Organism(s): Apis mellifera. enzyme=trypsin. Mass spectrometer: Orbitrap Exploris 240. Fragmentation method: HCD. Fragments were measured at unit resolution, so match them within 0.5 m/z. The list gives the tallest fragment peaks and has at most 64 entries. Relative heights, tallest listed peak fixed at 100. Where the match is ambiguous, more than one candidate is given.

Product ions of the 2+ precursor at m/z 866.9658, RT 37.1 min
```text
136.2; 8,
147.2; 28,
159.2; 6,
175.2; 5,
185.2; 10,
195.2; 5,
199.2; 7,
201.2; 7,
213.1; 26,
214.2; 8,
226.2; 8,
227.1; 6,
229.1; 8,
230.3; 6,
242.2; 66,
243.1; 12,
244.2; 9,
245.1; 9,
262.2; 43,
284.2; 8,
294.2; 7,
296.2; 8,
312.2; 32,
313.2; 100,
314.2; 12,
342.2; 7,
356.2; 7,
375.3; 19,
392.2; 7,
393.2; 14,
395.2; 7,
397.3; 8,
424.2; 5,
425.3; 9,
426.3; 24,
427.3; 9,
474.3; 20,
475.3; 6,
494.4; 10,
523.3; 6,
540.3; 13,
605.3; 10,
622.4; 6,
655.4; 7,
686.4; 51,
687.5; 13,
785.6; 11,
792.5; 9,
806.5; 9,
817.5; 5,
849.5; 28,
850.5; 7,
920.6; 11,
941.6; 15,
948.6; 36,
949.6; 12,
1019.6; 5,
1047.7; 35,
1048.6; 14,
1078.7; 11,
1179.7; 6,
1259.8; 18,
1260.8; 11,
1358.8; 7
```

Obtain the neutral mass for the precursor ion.
In daltons, 1731.917, from (m/z − 1.00728) × 2.

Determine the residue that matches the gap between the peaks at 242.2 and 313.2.
Observed 71.0, residue mass 71.0, matched to alanine (A).

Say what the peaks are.
147.2,y1
262.2,y2
375.3,y3
474.3,y4
686.4,y6
785.6,y7
941.6,y9
1078.7,y10
1179.7,y11
242.2,b2
313.2,b3
426.3,b4
655.4,b6
792.5,b7
849.5,b8
425.3,b8++
948.6,b9
1047.7,b10
1259.8,b12
1358.8,b13
296.2,b3-NH3
920.6,a9
1019.6,a10
427.3,b4 13C
475.3,y4 13C
687.5,y6 13C
850.5,b8 13C
949.6,b9 13C
1048.6,b10 13C
1260.8,b12 13C

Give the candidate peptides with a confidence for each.
  (ac)-AQALQTHGVVPDVIDK - confident, 99%

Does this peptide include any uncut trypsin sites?
No.

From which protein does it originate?
Protein D2 isoform X1 (408516, A0A7M7IWK8), residues 33 to 48.

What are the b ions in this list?
b2, b3, b4, b6, b7, b8, b9, b10, b12 and b13.